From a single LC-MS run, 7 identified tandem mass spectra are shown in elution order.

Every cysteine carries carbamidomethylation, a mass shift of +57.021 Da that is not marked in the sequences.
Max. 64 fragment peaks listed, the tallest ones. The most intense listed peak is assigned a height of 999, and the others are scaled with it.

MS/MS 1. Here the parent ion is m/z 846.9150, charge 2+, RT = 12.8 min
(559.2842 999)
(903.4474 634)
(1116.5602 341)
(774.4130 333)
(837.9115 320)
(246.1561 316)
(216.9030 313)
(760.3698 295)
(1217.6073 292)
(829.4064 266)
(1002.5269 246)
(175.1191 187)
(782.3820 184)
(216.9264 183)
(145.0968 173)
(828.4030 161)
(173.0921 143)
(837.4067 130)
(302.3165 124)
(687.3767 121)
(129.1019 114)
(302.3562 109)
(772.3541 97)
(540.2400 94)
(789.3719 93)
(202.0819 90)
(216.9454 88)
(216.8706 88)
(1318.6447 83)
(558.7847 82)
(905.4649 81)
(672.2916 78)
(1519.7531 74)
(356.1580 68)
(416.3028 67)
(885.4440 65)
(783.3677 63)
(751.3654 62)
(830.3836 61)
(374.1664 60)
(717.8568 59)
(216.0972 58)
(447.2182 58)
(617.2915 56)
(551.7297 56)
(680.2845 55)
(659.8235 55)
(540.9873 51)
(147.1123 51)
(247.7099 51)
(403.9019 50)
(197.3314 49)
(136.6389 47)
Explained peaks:
559.28 y5
903.45 y8
1116.56 y10
774.41 y7
837.91 precursor-H2O^2+ isotope
246.16 y2
760.37 y14^2+
1217.61 y11
1002.53 y9
175.12 y1
145.10 a2
173.09 b2
837.41 precursor-H2O^2+
687.38 y6
772.35 b8-NH3
789.37 b8
202.08 internal SN
1318.64 y12
558.78 y10^2+
672.29 b7-H2O
356.16 b4-H2O
885.44 y8-H2O
751.37 y14-H2O^2+
374.17 b4
216.10 internal NT
659.82 y12^2+
Potential peptides:
- TASNTTNVESKPSEAR selected as M+1 | firm, 99%
Share of listed intensity explained: 67%; Bond coverage: 11 of 15; Precursor neutral mass: 1691.815 Da (M+1 peak); Stretches of unproven order: T1-A2, S3-N4, P12-E14

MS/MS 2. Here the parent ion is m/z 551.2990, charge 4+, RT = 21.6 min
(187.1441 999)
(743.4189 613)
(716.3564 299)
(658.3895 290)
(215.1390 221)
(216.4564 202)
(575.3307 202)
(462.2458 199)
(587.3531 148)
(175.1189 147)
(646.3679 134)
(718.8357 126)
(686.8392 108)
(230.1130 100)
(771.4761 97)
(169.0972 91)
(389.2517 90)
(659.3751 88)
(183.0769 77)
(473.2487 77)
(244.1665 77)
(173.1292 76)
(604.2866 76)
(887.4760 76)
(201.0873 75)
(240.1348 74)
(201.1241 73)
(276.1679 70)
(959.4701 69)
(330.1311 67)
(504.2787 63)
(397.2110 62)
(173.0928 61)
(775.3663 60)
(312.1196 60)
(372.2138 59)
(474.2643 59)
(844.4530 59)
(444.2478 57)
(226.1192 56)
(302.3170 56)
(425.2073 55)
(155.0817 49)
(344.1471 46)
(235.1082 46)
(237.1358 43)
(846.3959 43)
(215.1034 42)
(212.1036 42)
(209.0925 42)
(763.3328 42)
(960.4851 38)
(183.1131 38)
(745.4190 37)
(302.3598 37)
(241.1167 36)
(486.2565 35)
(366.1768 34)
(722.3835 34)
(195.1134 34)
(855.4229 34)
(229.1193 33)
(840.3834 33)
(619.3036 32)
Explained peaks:
743.42 y6
575.33 y4
462.25 y3
175.12 y1
646.37 y5
240.13 b2-H2O
276.17 y2
372.21 y6^2+
241.12 b2-NH3
486.26 b4
366.18 internal EVH
722.38 b6
Potential peptides:
- KEVEVHEHVNKQPAIWTR selected as M+2 | good, 90%
Share of listed intensity explained: 25%; Bond coverage: 8 of 17; Precursor neutral mass: 2201.167 Da (M+2 peak); Stretches of unproven order: K1-E4, V5-H6, E7-Q12

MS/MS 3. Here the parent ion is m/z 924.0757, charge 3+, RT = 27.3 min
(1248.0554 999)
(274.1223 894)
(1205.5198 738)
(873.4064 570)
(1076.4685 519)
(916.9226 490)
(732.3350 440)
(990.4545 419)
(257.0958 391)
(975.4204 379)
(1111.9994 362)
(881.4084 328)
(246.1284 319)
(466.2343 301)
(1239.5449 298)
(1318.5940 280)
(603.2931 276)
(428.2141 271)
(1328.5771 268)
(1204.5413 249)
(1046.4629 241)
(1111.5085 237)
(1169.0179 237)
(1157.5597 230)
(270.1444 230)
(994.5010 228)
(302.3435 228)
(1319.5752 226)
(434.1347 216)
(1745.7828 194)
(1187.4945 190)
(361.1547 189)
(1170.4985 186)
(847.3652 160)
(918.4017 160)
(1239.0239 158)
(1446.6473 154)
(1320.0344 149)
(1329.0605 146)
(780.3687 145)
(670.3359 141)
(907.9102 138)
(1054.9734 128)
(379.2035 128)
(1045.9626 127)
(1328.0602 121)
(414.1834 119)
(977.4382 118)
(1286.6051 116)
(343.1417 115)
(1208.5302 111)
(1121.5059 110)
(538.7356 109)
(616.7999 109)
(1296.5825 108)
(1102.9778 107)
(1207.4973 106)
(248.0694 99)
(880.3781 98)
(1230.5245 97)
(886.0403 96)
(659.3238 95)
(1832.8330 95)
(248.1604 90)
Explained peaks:
1248.06 y23^2+
274.12 b2
1205.52 y11
873.41 y16^2+
1076.47 y10
916.92 y17^2+
732.34 y6
990.45 y18^2+
975.42 y9
246.13 a2
466.23 y4
1239.54 y23-NH3^2+
1318.59 y12
603.29 y5
428.21 internal PSDK
1204.54 y22^2+
1046.46 y19-NH3^2+ isotope
1111.51 y20^2+
1169.02 y21^2+
434.13 internal CSAD
1187.49 y11-H2O
361.15 b3
847.37 y7
918.40 y8
907.91 y17-H2O^2+
379.20 y3
1045.96 y19-NH3^2+
1328.06 y24^2+
414.18 b4-H2O
343.14 b3-H2O
538.74 y10^2+
1207.50 b11
248.07 internal CS
1832.83 y17
248.16 y2
Potential peptides:
- ICSADNQFSPSDKIETGADEHSMTK selected as M+2 | firm, 99%
Share of listed intensity explained: 67%; Bond coverage: 20 of 24; Precursor neutral mass: 2769.205 Da (M+2 peak); Stretches of unproven order: N6-Q7, P10-S11, D12-K13, T24-K25

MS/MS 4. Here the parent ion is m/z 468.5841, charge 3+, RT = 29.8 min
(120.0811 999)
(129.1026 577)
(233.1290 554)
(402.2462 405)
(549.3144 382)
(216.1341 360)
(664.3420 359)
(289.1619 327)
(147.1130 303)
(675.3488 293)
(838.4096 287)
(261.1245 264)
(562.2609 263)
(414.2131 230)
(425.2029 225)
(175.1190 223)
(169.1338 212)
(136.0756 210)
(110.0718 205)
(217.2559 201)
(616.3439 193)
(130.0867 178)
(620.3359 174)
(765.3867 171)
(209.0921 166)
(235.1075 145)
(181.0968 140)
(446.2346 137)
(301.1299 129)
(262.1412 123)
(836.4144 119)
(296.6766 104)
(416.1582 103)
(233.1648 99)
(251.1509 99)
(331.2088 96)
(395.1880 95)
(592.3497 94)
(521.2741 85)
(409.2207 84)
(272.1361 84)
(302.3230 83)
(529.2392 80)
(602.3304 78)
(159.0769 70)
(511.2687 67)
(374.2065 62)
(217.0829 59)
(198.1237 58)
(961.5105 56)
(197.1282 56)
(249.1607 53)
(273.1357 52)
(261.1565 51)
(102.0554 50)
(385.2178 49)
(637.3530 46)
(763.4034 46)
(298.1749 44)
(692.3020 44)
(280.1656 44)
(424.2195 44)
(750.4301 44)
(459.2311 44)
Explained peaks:
120.08 Imm-F
402.25 y3
549.31 y4
664.34 y5
289.16 y2
425.20 b4-NH3
175.12 y1
620.34 b6-H2O
765.39 y6
209.09 b2-H2O
836.41 b8-H2O
521.27 b5-H2O
272.14 y2-NH3
961.51 y8
102.06 a1
385.22 y3-NH3
637.35 y11^2+
298.17 internal PVT
280.17 internal PVT-H2O
424.22 b4-H2O
Potential peptides:
- EPSKPVTDFLNR selected as M+1 | firm, 99%
Share of listed intensity explained: 38%; Bond coverage: 8 of 11; Precursor neutral mass: 1402.730 Da (M+1 peak); Stretches of unproven order: P2-K4, P5-V6

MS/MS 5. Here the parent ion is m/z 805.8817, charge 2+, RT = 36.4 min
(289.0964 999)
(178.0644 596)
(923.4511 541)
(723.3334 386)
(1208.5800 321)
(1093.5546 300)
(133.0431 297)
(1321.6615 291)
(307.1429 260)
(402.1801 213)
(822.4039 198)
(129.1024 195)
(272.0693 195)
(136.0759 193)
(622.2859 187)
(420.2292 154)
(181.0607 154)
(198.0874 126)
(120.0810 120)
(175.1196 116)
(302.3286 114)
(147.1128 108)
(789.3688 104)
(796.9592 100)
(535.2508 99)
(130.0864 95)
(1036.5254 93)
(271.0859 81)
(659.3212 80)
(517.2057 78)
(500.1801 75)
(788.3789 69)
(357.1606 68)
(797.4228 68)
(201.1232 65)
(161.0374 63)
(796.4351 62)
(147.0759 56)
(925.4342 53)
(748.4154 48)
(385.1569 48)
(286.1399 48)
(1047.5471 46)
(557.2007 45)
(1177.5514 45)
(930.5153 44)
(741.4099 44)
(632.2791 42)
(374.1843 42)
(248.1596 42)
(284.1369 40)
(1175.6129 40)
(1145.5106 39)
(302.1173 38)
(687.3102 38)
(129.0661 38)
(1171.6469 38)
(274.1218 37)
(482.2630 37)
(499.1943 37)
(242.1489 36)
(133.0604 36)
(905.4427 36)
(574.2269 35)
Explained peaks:
289.10 b2
923.45 y8
723.33 y6
1208.58 y11
1093.55 y10
133.04 a1
1321.66 y12
307.14 y2
402.18 b3
822.40 y7
129.10 y1-H2O
272.07 b2-NH3
622.29 y5
420.23 y3
147.11 y1
535.25 y4
130.09 y1-NH3
1036.53 y9
271.09 b2-H2O
659.32 a6
517.21 b4
500.18 b4-NH3
201.12 internal TV
385.16 b3-NH3
286.14 internal LDG
557.20 b5-NH3
374.18 a3
687.31 b6
274.12 internal LC
499.19 b4-H2O
242.15 internal QL
905.44 y8-H2O
574.23 b5
Potential peptides:
- CQLDGITVTSDLCK selected as M+1 | firm, 99%
Share of listed intensity explained: 68%; Bond coverage: 12 of 13; Precursor neutral mass: 1609.749 Da (M+1 peak); Stretches of unproven order: C1-Q2

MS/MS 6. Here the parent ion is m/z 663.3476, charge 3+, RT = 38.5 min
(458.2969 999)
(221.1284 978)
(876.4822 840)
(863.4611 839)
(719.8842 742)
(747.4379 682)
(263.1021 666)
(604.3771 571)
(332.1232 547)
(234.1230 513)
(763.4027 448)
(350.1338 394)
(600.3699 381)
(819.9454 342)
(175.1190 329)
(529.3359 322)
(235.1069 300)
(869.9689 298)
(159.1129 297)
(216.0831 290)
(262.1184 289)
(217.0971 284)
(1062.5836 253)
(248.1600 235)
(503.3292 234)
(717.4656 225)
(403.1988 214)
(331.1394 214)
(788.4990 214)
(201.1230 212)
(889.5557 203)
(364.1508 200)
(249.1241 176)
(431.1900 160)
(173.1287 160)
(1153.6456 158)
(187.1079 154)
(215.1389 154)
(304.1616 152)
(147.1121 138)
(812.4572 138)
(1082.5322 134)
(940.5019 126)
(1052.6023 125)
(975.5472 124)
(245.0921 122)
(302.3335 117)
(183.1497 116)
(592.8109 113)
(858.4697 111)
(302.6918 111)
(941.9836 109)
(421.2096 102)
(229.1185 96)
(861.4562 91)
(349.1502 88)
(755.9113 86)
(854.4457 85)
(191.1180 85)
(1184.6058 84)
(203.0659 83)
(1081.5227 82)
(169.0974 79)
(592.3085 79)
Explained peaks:
863.46 y16^2+
719.88 y13^2+
332.12 b3-NH3
234.12 a2
763.40 y14^2+
819.95 y15^2+
175.12 y1
262.12 b2
331.14 b3-H2O
304.16 y2
940.50 y8
245.09 b2-NH3
349.15 b3
Potential peptides:
- NFSLSPSASRPPLSIEER selected as M+1 | good, 90%
Share of listed intensity explained: 27%; Bond coverage: 7 of 17; Precursor neutral mass: 1987.021 Da (M+1 peak); Stretches of unproven order: N1-F2, P6-R10, P11-E16

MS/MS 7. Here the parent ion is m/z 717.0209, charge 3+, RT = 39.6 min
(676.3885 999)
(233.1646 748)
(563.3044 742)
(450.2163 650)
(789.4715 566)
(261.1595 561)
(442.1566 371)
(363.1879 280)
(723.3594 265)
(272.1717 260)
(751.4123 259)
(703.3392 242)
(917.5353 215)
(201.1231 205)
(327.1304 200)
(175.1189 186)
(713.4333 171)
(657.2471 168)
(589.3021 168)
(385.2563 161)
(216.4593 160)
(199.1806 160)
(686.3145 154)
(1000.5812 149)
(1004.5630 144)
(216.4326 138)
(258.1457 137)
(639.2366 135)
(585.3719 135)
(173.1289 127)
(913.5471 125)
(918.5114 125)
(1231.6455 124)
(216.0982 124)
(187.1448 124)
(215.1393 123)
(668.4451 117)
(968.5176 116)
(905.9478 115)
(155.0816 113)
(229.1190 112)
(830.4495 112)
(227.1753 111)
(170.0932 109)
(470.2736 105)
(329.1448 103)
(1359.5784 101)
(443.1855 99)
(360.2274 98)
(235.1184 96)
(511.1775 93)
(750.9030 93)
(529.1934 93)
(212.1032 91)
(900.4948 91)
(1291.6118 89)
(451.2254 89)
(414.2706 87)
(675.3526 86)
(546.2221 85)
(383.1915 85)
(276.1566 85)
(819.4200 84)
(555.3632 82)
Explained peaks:
676.39 y6
233.16 a2
563.30 y5
450.22 y4
789.47 y7
261.16 b2
442.16 internal PGGDD
363.19 y3
723.36 y14^2+
703.34 b6
917.54 y8
201.12 internal LS
327.13 internal DNP
589.30 b5
199.18 internal II-CO
686.31 b6-NH3
1004.56 y9
258.15 y2-H2O
173.13 internal LS-CO
216.10 internal SQ
155.08 internal PG
227.18 internal II
329.14 internal VND
1359.58 b13
443.19 internal VNDN
360.23 b3
212.10 internal NP
900.49 y8-NH3
276.16 y2
Potential peptides:
- FIVNDNPGGDDSQIILSSEK selected as M+1 | firm, 99%
Share of listed intensity explained: 64%; Bond coverage: 12 of 19; Precursor neutral mass: 2148.041 Da (M+1 peak); Stretches of unproven order: F1-I2, N4-D5, P7-D11, E19-K20

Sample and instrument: Source species: Giardia duodenalis assemblage B. The sample: strain: WBC6; material: trophozoites; genotype: wild type (untransfected); medium: modified TYI-S-33. Protease used: trypsin. Acquired on Q Exactive HF with HCD.